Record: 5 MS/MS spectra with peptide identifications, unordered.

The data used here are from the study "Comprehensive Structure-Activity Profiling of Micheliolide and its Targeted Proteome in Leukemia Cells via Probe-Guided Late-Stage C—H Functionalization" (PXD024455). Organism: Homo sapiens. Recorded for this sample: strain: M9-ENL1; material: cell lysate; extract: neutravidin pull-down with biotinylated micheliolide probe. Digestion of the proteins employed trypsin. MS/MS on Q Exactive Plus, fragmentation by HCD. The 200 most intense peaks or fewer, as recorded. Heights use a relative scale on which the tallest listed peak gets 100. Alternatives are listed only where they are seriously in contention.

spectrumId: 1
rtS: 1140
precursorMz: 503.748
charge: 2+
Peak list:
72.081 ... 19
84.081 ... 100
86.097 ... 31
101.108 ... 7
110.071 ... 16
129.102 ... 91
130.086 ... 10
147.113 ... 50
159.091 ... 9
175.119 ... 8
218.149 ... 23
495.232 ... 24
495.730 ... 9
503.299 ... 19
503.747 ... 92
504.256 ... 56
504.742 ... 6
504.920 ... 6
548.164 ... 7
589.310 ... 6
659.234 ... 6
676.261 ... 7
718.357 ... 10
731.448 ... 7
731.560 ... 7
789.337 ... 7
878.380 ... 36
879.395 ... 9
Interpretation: KC(+57.02)EEEIAK 0.99
Observed mass: 1005.481 Da
What each peak is:
  147.113 y1 +K
  218.149 y2 +A
  589.310 y5 +EEI
  718.357 y6 +E
  878.380 y7 +C(+57.02)
  676.261 b5
  789.337 b6 +I
  129.102 y1-H2O
  130.086 y1-NH3
  659.234 b5-NH3
  101.108 a1
  495.232 prec-NH3++
  503.747 prec++
  548.164 internal C(+57.02)EEE
  84.081 immonium K-NH3
  86.097 immonium L/I
  495.730 prec-NH3++ isotope

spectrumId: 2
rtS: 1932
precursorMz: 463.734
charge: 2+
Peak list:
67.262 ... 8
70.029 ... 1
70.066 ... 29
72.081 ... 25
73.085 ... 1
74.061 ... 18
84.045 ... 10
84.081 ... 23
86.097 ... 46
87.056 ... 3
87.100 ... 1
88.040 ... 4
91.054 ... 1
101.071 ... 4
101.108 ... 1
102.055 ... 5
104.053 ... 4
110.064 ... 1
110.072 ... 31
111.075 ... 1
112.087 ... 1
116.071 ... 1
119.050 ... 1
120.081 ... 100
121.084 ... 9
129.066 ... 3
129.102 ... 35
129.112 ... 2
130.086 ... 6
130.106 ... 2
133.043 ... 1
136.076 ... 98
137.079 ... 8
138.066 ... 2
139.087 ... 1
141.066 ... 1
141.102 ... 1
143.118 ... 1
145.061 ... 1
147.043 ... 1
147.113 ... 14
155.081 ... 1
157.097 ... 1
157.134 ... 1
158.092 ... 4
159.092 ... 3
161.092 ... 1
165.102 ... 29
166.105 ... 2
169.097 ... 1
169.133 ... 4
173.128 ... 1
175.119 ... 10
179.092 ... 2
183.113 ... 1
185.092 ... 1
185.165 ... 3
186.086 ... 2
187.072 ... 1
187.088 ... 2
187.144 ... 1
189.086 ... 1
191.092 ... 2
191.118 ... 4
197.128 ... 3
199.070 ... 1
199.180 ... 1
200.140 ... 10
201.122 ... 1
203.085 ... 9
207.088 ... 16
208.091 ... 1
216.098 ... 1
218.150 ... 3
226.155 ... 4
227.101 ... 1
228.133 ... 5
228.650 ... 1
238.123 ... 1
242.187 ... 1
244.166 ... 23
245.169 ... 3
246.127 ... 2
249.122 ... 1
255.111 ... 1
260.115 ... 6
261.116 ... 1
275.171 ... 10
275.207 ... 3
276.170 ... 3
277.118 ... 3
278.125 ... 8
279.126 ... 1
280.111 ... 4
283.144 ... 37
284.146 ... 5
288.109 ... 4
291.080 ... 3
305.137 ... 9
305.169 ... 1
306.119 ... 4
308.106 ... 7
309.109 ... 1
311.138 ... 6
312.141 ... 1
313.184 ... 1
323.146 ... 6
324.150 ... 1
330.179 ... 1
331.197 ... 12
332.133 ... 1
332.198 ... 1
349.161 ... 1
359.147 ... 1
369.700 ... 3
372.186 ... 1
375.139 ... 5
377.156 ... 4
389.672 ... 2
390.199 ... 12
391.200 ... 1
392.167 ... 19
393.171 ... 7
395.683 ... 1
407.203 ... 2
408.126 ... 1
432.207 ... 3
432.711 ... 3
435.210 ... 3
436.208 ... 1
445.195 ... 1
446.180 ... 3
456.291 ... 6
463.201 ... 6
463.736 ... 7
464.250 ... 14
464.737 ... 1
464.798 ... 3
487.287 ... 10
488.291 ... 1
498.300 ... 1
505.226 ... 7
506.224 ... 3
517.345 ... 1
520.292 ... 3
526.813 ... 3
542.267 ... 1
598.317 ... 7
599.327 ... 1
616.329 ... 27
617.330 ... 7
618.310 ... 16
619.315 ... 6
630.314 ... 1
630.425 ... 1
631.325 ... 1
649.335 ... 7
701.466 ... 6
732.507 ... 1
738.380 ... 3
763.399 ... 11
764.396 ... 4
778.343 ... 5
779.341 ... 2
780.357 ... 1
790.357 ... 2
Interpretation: YFEGVSPK 0.99
Observed mass: 925.453 Da
What each peak is:
  147.113 y1 +K
  244.166 y2 +P
  331.197 y3 +S
  487.287 y5 +GV
  616.329 y6 +E
  763.399 y7 +F
  311.138 b2 +YF
  780.357 b7
  129.102 y1-H2O
  130.086 y1-NH3
  226.155 y2-H2O
  313.184 y3-H2O
  598.317 y6-H2O
  283.144 a2
  463.736 prec++
  157.097 internal GV
  185.092 internal SP
  187.072 internal EG
  249.122 internal FE-CO
  277.118 internal FE
  70.066 immonium P
  72.081 immonium V
  84.045 immonium E-H2O
  84.081 immonium K-NH3
  101.108 immonium K
  102.055 immonium E
  120.081 immonium F
  136.076 immonium Y
  73.085 immonium V isotope
  121.084 immonium F isotope
  130.106 y1-H2O isotope
  137.079 immonium Y isotope
  245.169 y2 isotope
  284.146 a2 isotope
  312.141 b2 isotope
  332.198 y3 isotope
  488.291 y5 isotope
  617.330 y6 isotope
  764.396 y7 isotope

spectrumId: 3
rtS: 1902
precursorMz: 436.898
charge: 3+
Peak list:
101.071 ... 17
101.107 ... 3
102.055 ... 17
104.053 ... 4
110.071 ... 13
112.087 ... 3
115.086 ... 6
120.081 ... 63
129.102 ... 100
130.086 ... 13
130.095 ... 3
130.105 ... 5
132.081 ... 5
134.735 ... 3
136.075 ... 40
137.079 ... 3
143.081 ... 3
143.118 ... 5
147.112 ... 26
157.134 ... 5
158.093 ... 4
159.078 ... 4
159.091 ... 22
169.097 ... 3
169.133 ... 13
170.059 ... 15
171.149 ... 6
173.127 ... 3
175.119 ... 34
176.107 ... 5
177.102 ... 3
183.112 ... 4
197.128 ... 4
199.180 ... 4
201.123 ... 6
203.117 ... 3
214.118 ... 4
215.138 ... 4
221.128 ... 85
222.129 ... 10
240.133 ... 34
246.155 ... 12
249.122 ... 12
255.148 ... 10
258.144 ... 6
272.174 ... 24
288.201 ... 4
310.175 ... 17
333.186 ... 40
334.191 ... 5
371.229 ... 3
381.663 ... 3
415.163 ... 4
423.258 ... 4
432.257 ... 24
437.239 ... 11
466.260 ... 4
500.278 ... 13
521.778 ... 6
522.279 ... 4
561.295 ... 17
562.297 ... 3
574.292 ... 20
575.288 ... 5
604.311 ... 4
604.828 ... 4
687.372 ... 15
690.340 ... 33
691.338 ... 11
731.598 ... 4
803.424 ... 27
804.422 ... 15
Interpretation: TFEKIEEVSAR 0.99
Observed mass: 1307.672 Da
What each peak is:
  175.119 y1 +R
  246.155 y2 +A
  333.186 y3 +S
  432.257 y4 +V
  561.295 y5 +E
  690.340 y6 +E
  803.424 y7 +I
  466.260 y8++ +K
  604.311 y10++ +FE
  249.122 b2 +TF
  310.175 b5++ +EKI
  158.093 y1-NH3
  521.778 y9-H2O++
  221.128 a2
  159.078 internal SA
  240.133 internal EK-H2O
  258.144 internal EK
  371.229 internal EKI
  101.107 immonium K
  102.055 immonium E
  112.087 immonium R-NH3
  120.081 immonium F
  222.129 a2 isotope
  334.191 y3 isotope
  522.279 y9-H2O++ isotope
  562.297 y5 isotope
  691.338 y6 isotope
  804.422 y7 isotope

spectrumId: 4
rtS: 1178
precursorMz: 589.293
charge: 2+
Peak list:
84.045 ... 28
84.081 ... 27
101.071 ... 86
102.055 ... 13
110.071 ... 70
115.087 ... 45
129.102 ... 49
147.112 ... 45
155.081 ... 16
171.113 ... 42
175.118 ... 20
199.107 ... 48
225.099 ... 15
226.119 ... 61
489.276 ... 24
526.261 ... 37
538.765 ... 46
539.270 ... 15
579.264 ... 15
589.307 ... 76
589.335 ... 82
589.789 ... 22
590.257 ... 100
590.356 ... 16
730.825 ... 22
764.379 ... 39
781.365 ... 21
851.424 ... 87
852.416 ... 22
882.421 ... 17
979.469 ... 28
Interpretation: TPQSSTSSVQR 0.99
Observed mass: 1176.571 Da
What each peak is:
  175.118 y1 +R
  489.276 y4 +SVQ
  764.379 y7 +STS
  851.424 y8 +S
  979.469 y9 +Q
  538.765 y10++ +P
  199.107 b2 +TP
  171.113 a2
  84.045 immonium Q-NH3
  101.071 immonium Q
  539.270 y10++ isotope

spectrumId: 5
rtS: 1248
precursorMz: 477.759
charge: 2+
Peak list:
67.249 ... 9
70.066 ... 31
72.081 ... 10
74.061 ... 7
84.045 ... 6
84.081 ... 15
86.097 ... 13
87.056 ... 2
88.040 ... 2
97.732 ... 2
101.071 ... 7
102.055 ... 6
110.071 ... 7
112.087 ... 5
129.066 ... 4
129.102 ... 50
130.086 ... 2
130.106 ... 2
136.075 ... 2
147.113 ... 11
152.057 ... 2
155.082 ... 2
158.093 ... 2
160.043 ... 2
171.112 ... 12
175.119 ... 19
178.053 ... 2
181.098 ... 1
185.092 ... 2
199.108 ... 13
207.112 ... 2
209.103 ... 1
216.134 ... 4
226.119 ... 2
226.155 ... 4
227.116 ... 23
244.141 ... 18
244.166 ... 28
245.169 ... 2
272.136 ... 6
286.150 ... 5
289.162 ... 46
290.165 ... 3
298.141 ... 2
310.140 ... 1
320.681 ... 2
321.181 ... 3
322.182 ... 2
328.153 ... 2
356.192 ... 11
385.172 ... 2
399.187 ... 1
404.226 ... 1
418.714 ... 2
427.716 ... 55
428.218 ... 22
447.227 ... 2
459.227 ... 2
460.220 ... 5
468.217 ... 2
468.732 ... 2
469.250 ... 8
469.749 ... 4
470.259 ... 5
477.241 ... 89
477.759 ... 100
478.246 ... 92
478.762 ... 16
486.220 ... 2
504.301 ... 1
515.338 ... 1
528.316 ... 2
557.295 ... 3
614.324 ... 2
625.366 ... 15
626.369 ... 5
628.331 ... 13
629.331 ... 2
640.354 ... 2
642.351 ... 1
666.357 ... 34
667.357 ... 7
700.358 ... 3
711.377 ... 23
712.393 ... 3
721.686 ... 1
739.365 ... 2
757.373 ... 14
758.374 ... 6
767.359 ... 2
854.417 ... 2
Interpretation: SRPPLDNR 0.90
Observed mass: 953.503 Da
What each peak is:
  175.119 y1 +R
  289.162 y2 +N
  614.324 y5 +PLD
  711.377 y6 +P
  356.192 y6++
  244.141 b2 +SR
  666.357 b6
  158.093 y1-NH3
  272.136 y2-NH3
  227.116 b2-NH3
  469.250 prec-NH3++
  477.759 prec++
  70.066 immonium P
  86.097 immonium L/I
  87.056 immonium N
  88.040 immonium D
  112.087 immonium R-NH3
  290.165 y2 isotope
  469.749 prec-NH3++ isotope
  667.357 b6 isotope